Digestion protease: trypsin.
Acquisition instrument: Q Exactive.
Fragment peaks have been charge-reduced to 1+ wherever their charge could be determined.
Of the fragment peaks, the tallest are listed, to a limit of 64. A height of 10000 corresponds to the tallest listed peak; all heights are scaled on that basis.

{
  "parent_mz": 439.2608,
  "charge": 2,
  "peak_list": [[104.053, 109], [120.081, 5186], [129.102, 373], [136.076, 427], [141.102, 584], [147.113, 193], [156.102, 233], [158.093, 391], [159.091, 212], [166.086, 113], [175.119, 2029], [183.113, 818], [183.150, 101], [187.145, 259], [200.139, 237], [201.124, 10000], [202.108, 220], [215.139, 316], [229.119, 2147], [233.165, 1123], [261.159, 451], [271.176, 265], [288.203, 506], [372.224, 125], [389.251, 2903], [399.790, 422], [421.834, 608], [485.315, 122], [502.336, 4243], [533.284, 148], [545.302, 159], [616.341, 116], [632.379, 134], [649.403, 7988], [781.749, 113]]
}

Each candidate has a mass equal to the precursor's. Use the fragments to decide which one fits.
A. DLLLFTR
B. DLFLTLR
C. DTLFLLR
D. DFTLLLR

Answer: B
b and y ions matched: 3 for A, 6 for B, 2 for C and 2 for D.

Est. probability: 0.99
Interpreted peaks:
201.124,a2
649.403,y5
120.081,immonium F
502.336,y4
389.251,y3
229.119,b2
175.119,y1
233.165,internal LF-28
288.203,y2
261.159,internal LF
158.093,y1-17
215.139,internal LT
271.176,y2-17
187.145,internal LT-28
632.379,y5-17
372.224,y3-17